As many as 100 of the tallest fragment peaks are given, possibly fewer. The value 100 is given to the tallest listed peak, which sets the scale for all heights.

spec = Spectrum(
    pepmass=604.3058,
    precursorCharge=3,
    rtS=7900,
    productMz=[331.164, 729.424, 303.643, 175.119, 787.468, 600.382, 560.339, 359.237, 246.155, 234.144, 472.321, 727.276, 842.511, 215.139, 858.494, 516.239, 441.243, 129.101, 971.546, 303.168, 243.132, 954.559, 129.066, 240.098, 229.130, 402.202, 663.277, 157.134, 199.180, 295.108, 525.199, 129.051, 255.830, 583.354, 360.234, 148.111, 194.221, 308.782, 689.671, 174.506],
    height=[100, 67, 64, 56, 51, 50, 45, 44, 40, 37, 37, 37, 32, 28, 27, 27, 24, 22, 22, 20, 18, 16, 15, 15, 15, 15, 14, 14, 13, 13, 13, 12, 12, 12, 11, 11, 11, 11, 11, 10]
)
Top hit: M(ox)FETMAIEIEQLLAR - secure
Mods: oxidation on M1; Molecular formula: C79H131N19O25S2; Calculated monoisotopic mass: 1809.9005 Da; Mass error: -2.7 ppm; Intensity explained: 46%; Protein match: Golgi SNAP receptor complex member 1 (GOSR1, O95249); Protein positions: 66-80; Species: Homo sapiens; Neutral mass: 1809.896 Da; Stretches of unproven order: M1-F2, E3-T4, M5-A6
Labelled peaks: [(729.424, "y6+"), (175.119, "y1+"), (600.382, "y5+"), (359.237, "y3+"), (246.155, "y2+"), (472.321, "y4+"), (727.276, "b6+"), (842.511, "y7+"), (215.139, "int. IE-CO"), (971.546, "y8+"), (243.132, "int. IE"), (229.130, "y2-NH3+"), (663.277, "b6-CH4SO+"), (295.108, "b2+"), (525.199, "b4+"), (583.354, "y5-NH3+")]

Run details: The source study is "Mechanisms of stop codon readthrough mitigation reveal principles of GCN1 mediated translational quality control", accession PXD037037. Species listed for the study: Caenorhabditis elegans and Homo sapiens. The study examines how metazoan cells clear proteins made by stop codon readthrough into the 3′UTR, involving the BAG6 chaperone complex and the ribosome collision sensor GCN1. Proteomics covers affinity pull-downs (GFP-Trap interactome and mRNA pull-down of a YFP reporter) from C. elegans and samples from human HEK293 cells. Proteolysis: trypsin. The measurements used Q Exactive HF as the mass spectrometer and HCD for fragmentation.